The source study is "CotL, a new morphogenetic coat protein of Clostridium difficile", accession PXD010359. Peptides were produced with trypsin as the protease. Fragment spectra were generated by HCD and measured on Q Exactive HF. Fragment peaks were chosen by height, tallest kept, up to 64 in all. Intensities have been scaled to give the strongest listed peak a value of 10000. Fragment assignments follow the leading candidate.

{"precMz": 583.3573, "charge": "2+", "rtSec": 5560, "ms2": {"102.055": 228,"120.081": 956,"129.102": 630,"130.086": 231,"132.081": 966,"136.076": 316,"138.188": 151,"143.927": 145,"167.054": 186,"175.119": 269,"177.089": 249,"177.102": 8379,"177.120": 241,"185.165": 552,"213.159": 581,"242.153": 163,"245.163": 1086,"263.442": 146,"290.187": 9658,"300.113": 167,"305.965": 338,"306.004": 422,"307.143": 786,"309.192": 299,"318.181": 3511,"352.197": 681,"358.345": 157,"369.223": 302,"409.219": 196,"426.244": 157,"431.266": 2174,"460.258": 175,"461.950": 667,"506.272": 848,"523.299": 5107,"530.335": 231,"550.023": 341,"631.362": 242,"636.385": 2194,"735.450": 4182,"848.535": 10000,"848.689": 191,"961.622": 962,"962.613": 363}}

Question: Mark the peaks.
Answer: {"848.535": "y8", "290.187": "a2", "177.102": "a1", "523.299": "y5", "735.450": "y7", "318.181": "b2", "636.385": "y6", "431.266": "b3", "961.622": "y9", "120.081": "imm. F", "506.272": "y5-NH3", "352.197": "y3-NH3", "213.159": "int IV", "185.165": "int IV-CO", "369.223": "y3", "175.119": "y1", "530.335": "b4", "409.219": "y4-NH3", "426.244": "y4"}

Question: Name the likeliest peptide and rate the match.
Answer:
1) [Carbamidomethyl]-FIIVLPGPPR - 85%
2) other - 15%

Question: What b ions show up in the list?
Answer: b2, b3 and b4.

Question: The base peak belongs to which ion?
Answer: For m/z 848.535, the assignment is y8: the last 8 residues (IVLPGPPR), charge 1+.

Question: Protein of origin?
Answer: Putative competence-damage inducible protein (cinA, Q18BS8), residues 145 to 154.

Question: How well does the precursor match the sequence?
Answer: The calculated m/z is 583.3582, so the error is -1.6 ppm.